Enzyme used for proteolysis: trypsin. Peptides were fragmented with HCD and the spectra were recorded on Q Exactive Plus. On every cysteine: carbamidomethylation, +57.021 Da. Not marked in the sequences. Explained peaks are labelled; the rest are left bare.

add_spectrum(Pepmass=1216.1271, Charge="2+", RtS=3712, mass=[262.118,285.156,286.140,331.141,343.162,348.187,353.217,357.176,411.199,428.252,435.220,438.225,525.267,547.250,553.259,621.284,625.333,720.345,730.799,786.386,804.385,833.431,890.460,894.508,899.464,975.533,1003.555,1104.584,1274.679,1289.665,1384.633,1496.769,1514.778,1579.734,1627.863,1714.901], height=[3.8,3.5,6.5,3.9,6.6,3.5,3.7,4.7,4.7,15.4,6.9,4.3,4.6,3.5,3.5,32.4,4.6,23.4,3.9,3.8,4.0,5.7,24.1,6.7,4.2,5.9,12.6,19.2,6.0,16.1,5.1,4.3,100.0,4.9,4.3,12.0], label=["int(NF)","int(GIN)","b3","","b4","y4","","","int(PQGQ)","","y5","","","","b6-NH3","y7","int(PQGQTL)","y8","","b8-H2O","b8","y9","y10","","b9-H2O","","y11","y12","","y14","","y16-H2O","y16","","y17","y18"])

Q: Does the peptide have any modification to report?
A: None to report.

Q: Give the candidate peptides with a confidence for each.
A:
1) AVDGINFSLPQGQTLGIVGESGSGK	99%